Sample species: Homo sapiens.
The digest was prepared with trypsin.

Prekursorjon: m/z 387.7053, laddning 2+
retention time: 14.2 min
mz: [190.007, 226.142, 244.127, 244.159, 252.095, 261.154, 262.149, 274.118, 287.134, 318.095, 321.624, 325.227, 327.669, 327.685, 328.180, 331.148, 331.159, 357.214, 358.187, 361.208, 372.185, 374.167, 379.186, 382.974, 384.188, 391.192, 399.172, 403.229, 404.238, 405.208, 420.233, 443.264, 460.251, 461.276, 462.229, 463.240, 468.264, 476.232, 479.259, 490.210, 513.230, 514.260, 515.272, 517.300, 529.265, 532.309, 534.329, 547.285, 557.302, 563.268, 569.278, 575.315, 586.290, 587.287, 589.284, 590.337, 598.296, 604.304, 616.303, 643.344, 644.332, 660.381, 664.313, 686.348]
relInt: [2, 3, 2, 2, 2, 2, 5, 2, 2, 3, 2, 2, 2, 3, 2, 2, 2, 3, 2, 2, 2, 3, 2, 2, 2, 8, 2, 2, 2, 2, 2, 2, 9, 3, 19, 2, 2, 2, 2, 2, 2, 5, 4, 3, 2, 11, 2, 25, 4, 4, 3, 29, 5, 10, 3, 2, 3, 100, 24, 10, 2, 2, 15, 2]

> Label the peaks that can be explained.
{"y3 +VER": 403.229, "y4 +G": 460.251, "y5 +S": 547.285, "y6 +G": 604.304, "b4": 372.185, "y2-NH3": 287.134, "y6-H2O": 586.290, "internal SGV": 244.127}

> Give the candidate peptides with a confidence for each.
(+57.02)-IGSGVER [fairly confident]

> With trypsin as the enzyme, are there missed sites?
It has none.

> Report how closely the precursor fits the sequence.
Error in ppm: -9.2 (calculated m/z 387.7089).

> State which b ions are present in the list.
b4.

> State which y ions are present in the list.
y3, y4, y5 and y6.